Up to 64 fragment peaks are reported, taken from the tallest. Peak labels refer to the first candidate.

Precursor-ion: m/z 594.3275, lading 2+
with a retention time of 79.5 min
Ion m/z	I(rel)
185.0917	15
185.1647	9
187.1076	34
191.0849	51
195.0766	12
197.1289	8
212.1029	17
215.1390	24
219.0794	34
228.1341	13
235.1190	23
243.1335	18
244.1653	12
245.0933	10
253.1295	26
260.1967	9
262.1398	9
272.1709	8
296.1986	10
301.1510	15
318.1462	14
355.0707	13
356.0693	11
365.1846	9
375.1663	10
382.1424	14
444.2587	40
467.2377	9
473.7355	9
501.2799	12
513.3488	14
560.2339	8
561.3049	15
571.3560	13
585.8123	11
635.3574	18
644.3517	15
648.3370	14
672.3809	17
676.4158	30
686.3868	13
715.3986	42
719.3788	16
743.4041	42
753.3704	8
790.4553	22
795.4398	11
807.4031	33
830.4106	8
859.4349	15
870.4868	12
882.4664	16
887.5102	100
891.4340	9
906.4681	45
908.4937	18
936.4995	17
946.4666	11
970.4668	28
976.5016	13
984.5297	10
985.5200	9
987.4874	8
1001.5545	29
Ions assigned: 244.1653: y2 | 513.3488: y4 | 676.4158: y5 | 790.4553: y6 | 887.5102: y7 | 444.2587: y7++ | 1001.5545: y8 | 501.2799: y8++ | 187.1076: b2 | 301.1510: b3 | 870.4868: y7-NH3 | 984.5297: y8-NH3 | 585.8123: precursor-NH3++ | 375.1663: PNY internal | 644.3517: PNYIR internal
Proposed sequence: SVNPNYIRPK
Match confidence: confident, 99%
Mods: none
Theoretical neutral mass: 1186.6459 Da
Matched intensity: 31%
Backbone bonds with an ion: 6 of 9
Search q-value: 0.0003
From protein: Adenylylsulfate reductase, alpha subunit (apsA, Q8KE27)
Measured neutral mass: 1186.640 Da
Termini: one end was not made by the enzyme

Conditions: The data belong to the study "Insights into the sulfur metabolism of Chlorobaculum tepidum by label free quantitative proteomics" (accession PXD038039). Sample source (organism): Chlorobaculum tepidum TLS. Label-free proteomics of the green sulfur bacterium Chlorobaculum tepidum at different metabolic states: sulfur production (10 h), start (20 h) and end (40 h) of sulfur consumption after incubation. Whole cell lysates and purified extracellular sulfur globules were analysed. The digest was prepared with trypsin. Precursor fragmentation: HCD.